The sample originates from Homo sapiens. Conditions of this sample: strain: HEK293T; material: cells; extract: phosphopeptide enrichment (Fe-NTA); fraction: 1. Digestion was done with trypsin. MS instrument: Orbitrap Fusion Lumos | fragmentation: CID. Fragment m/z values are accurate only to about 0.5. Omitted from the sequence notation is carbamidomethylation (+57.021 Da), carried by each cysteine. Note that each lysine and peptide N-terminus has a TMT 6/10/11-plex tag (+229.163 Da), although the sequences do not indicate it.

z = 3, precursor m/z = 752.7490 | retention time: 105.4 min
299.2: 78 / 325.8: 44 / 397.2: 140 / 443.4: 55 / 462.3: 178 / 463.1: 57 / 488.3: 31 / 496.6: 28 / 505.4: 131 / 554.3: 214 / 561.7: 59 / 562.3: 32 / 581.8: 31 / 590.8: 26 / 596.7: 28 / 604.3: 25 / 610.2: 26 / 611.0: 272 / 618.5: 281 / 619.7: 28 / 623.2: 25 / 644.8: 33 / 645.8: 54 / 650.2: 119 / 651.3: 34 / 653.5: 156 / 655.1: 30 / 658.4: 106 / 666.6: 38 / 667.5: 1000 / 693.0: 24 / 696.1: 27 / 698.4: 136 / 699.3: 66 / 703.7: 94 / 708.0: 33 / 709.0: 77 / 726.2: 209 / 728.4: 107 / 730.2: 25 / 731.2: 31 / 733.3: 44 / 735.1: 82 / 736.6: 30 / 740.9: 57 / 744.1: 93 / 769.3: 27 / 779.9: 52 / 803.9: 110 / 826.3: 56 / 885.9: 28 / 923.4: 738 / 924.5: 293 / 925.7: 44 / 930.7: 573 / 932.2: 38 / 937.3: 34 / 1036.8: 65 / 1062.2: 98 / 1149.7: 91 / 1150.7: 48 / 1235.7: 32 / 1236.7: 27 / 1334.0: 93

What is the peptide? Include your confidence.
1) S[Phospho]PRPTGSDLLPGAPILSLR (0.99)

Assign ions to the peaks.
- 667.5: b10^2
- 923.4: y9
- 930.7: y18^2
- 924.5: y9 M+1
- 618.5: b10-H3PO4^2
- 611.0: b9^2
- 554.3: b8^2
- 462.3: y9^2
- 397.2: b1
- 698.4: y6
- 505.4: b8-H3PO4^2
- 650.2: b3
- 803.9: y16^2
- 658.4: b10-H2O^2
- 744.1: b12^2
- 1149.7: y11
- 699.3: y6 M+1
- 561.7: b9-H3PO4^2
- 1150.7: y11 M+1
- 651.3: b3 M+1
- 1235.7: b10-H3PO4
- 731.2: b13-H3PO4^2
- 488.3: y4
- 769.3: y7
- 1236.7: b10-H3PO4 M+1

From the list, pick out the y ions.
y4, y6, y7, y9, y11, y16 and y18.

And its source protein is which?
Serine/threonine-protein kinase 11-interacting protein (STK11IP, Q8N1F8), residues 599 to 617.

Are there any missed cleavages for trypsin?
Count: 0.

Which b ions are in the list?
b1, b3, b8, b9, b10 and b12.